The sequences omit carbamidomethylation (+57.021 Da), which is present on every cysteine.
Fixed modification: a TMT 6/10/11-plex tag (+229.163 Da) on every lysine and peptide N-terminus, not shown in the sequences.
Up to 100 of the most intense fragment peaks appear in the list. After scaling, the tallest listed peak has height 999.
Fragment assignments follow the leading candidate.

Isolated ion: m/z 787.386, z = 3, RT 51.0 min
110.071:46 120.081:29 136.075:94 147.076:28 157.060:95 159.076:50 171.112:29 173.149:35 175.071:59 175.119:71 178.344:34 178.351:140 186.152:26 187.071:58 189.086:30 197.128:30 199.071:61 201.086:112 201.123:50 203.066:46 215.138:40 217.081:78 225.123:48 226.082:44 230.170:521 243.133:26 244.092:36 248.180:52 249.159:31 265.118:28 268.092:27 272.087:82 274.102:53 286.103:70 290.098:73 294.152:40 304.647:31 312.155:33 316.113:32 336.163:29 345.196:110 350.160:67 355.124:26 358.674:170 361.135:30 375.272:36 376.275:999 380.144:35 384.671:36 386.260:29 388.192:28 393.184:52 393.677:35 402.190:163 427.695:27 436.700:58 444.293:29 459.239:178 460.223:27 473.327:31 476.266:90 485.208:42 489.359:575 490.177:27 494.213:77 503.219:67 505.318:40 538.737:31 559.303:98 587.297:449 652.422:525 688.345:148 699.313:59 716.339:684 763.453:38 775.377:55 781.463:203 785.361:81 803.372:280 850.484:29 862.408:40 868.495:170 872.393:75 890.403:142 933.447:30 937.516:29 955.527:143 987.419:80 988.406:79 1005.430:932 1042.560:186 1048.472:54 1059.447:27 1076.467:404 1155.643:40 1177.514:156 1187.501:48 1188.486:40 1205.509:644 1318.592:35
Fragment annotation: {"376.28": "y1 +K", "489.36": "y2 +I", "652.42": "y3 +Y", "781.46": "y4 +E", "868.50": "y5 +S", "955.53": "y6 +S", "1042.56": "y7 +S", "1155.64": "y8 +L", "345.20": "b1 +D", "459.24": "b2 +N", "587.30": "b3 +Q", "716.34": "b4 +E", "803.37": "b5 +S", "890.40": "b6 +S", "1005.43": "b7 +D", "1076.47": "b8 +A", "1205.51": "b9 +E", "1318.59": "b10 +L", "763.45": "y4-H2O", "850.48": "y5-H2O", "937.52": "y6-H2O", "699.31": "b4-NH3", "785.36": "b5-H2O", "872.39": "b6-H2O", "987.42": "b7-H2O", "988.41": "b7-NH3", "1059.45": "b8-NH3", "1187.50": "b9-H2O", "1188.49": "b9-NH3", "559.30": "a3", "688.35": "a4", "775.38": "a5", "862.41": "a6", "1048.47": "a8", "1177.51": "a9", "147.08": "SS-CO internal", "157.06": "SS-H2O internal", "159.08": "DA-CO internal", "175.07": "SS internal", "187.07": "DA internal", "189.09": "ES-CO internal", "199.07": "ES-H2O internal", "201.09": "AE internal", "201.12": "LS internal", "203.07": "SD internal", "215.14": "EL-CO internal", "217.08": "ES internal", "225.12": "EL-H2O internal", "243.13": "EL internal", "272.09": "SSD-H2O internal", "274.10": "SDA internal", "290.10": "SSD internal", "316.11": "DAE internal", "361.14": "SSDA internal", "380.14": "SEY internal", "136.08": "imm. Y", "230.17": "whole tag"}
Putative peptide: DNQESSDAELSSSEYIK (99%)
Elemental formula: C93[13C]8H160N22[15N]2O40; Calculated monoisotopic mass: 2359.1433 Da; Cleavages seen: 16 of 16; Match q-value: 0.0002; Taxon: Homo sapiens; Measured neutral mass: 2359.136 Da; Order not fixed by the main ion series: none

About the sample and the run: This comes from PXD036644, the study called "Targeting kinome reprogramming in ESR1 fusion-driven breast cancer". The study covers Homo sapiens and Mus musculus. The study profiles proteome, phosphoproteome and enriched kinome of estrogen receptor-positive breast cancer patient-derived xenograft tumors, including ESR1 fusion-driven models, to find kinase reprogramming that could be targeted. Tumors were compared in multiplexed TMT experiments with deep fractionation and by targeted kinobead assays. The protease here was trypsin. Fragmentation by HCD; spectra measured on LTQ Orbitrap.